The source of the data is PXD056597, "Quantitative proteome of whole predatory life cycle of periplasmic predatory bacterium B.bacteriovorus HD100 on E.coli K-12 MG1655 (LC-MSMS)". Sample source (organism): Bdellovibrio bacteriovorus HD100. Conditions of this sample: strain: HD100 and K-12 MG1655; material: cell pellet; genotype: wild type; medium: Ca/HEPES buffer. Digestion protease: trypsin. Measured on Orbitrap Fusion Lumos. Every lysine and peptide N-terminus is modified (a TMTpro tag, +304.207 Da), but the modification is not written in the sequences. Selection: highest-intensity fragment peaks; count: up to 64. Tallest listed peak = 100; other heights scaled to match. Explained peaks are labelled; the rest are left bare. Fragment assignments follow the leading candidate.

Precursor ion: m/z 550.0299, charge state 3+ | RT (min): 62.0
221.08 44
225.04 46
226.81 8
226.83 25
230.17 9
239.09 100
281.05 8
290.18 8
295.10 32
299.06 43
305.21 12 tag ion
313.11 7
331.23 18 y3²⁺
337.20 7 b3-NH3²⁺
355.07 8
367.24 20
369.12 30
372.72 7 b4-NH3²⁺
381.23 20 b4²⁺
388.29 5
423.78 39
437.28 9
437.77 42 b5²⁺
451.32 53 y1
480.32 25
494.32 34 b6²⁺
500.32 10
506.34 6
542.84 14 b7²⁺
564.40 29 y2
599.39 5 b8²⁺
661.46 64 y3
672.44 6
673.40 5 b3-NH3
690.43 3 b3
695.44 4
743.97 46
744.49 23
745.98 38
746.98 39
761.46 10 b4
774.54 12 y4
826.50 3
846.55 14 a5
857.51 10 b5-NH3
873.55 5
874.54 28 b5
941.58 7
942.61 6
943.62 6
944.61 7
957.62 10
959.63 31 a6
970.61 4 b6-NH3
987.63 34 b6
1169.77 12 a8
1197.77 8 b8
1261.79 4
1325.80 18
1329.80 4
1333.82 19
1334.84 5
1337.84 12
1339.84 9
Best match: RTQAILPLK
Confidence: 0.99
Other possibilities: none found
Formula: C63[13C]14H136N16[15N]4O18; Calculated mass: 1647.0693 Da; Source protein: DNA gyrase subunit B (gyrB, Q6MRR8); Observed mass: 1647.068 Da; Residues whose order the peaks leave open: R1-Q3